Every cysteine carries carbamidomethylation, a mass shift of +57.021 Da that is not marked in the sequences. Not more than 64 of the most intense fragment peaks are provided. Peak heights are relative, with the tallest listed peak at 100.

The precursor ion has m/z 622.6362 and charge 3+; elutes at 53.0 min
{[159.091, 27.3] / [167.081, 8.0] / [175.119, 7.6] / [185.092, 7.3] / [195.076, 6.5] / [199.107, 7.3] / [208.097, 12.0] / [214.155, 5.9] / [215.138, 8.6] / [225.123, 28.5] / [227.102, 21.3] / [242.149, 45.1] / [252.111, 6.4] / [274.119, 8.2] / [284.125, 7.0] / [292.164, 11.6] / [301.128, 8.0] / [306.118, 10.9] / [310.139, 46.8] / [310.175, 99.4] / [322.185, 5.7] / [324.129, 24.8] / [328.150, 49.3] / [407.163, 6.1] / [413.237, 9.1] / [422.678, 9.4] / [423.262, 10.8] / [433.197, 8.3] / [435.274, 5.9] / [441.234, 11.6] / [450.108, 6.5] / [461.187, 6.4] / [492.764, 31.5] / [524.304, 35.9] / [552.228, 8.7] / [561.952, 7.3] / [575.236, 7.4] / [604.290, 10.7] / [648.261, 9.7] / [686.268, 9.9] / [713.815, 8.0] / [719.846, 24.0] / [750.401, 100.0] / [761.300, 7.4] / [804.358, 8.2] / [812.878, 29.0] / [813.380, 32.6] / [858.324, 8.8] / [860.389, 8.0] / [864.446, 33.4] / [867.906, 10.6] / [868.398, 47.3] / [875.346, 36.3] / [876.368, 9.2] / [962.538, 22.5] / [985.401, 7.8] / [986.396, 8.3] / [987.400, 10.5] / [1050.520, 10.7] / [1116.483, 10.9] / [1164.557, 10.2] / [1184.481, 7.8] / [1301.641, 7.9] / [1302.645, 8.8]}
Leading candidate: none found
Observed mass: 1864.887 Da

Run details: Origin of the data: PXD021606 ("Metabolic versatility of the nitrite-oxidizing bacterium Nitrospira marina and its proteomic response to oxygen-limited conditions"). Sample species: Nitrospira marina Nb-295. Sample details: strain: Nb-295; material: cells. Enzymatic digestion was performed using trypsin. MS/MS acquired on Q Exactive.